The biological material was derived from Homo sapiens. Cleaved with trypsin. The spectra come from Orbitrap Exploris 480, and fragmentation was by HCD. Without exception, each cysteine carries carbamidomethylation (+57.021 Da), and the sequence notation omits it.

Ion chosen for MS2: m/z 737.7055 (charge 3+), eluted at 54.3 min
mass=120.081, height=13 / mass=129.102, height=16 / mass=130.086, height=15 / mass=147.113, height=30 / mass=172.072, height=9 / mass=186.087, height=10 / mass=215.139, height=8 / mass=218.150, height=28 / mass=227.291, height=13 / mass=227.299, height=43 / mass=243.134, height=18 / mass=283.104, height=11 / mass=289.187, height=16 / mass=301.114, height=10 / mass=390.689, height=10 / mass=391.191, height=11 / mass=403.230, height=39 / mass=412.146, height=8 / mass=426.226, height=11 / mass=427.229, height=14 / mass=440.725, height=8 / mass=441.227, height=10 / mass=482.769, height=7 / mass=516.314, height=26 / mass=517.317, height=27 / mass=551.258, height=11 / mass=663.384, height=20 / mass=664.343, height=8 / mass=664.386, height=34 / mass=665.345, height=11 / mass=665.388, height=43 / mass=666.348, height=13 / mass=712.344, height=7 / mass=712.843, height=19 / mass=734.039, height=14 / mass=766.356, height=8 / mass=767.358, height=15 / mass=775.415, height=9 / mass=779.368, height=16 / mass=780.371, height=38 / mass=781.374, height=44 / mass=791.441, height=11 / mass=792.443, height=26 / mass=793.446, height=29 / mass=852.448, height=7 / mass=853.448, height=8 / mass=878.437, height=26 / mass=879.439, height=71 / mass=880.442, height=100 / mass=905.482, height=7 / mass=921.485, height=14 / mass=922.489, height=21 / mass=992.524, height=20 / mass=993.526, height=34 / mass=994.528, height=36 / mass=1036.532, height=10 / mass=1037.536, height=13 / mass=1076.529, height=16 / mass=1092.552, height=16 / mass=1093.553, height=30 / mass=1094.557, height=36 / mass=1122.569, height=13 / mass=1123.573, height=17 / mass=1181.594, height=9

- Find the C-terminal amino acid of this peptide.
  Lysine, i.e. K.

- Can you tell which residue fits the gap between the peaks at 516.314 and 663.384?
  Difference 147.070, in line with phenylalanine (F) (residue mass 147.068).

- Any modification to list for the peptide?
  None.

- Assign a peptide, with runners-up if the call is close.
  1. LGEHNIDVLEGNEQFINAAK [very strong]

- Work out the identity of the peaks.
  120.08  imm. F
129.10  y(1)-H2O
130.09  y(1)-NH3
147.11  y(1)
218.15  y(2)
283.10  int(EGN-H2O)
289.19  y(3)
301.11  int(EGN)
403.23  y(4)
516.31  y(5)
551.26  b(5)
663.38  y(6)
664.34  b(6)
766.36  b(14)-NH3++
779.37  b(7)
791.44  y(7)
878.44  b(8)
879.44  y(16)-NH3++

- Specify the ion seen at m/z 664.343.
  What appears at m/z 664.343 is b(6), namely the first 6 residues (LGEHNI), charge 1+.

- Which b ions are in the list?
  b5, b6, b7 and b8.